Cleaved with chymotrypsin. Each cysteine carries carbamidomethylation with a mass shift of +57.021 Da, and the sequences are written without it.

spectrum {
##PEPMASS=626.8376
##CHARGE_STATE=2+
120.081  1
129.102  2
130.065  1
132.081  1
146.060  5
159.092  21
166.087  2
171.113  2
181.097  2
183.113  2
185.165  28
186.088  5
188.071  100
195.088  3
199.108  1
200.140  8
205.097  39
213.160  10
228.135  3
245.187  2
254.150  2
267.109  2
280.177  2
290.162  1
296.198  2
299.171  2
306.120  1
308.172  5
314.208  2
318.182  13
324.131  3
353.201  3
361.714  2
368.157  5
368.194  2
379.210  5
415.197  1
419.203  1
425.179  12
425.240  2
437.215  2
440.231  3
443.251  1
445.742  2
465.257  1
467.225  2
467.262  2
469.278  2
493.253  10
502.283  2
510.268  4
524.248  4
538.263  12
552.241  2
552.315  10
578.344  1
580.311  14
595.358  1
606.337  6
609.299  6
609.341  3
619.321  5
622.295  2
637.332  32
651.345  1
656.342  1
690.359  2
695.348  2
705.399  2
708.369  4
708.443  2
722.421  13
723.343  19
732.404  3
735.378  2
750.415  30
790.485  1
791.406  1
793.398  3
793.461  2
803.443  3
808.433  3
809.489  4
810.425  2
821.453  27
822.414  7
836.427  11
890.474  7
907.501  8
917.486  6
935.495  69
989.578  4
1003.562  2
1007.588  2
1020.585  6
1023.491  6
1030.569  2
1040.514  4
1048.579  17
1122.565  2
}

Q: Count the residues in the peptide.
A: A total of 11 residues.

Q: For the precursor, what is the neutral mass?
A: 1251.661 Da [(m/z − 1.00728) × 2].

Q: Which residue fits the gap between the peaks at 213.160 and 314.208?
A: The difference is 101.048, which corresponds to threonine (T), residue mass 101.048.

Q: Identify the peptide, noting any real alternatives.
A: IVTEHGIANLW [very high, 99%]

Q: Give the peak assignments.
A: 205.097: y1, 318.182: y2, 810.425: y7, 1040.514: y9, 213.160: b2, 314.208: b3, 443.251: b4, 580.311: b5, 637.332: b6, 750.415: b7, 821.453: b8, 935.495: b9, 1048.579: b10, 415.197: y3-NH3, 656.342: y6-NH3, 793.398: y7-NH3, 1023.491: y9-NH3, 1122.565: y10-NH3, 296.198: b3-H2O, 425.240: b4-H2O, 619.321: b6-H2O, 732.404: b7-H2O, 803.443: b8-H2O, 917.486: b9-H2O, 1030.569: b10-H2O, 185.165: a2, 552.315: a5, 722.421: a7, 793.461: a8, 907.501: a9, 1020.585: a10, 171.113: internal GI, 186.088: internal AN, 195.088: internal HG, 200.140: internal NL-CO, 228.135: internal NL, 267.109: internal EH, 299.171: internal IAN, 306.120: internal EHG-H2O, 308.172: internal HGI, 324.131: internal EHG, 368.157: internal TEH, 379.210: internal HGIA, 425.179: internal TEHG, 437.215: internal EHGI, 467.225: internal VTEH, 159.092: imm(W)